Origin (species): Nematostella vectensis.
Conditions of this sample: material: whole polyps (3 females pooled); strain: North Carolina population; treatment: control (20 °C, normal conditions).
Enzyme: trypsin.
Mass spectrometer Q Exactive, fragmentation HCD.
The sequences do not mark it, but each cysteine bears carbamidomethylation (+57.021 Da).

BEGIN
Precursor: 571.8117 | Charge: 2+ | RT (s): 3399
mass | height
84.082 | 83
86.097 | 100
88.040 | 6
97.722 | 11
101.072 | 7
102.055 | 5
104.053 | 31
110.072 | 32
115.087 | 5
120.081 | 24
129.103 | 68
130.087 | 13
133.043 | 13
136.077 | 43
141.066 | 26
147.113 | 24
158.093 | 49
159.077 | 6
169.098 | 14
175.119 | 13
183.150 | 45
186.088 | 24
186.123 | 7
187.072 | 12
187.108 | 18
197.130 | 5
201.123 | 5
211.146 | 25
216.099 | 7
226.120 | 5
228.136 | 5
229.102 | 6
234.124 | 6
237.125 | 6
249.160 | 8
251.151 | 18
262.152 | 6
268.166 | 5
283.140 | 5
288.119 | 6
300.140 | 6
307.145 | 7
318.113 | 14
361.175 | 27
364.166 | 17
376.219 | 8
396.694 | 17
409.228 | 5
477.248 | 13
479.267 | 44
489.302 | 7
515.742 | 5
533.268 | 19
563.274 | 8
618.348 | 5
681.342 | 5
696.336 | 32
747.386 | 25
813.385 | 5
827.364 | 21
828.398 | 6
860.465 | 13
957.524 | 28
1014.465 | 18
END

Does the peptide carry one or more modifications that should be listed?
No, none to report.

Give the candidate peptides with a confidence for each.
{"NAPIEELTQK": "99%"}

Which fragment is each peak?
{"147.113": "y1+", "376.219": "y3+", "489.302": "y4+", "618.348": "y5+", "747.386": "y6+", "860.465": "y7+", "957.524": "y8+", "479.267": "y8++", "186.088": "b2+", "283.140": "b3+", "129.103": "y1-H2O+", "130.087": "y1-NH3+", "158.093": "a2+", "84.082": "imm K-NH3", "86.097": "imm L/I", "101.072": "imm Q", "102.055": "imm E"}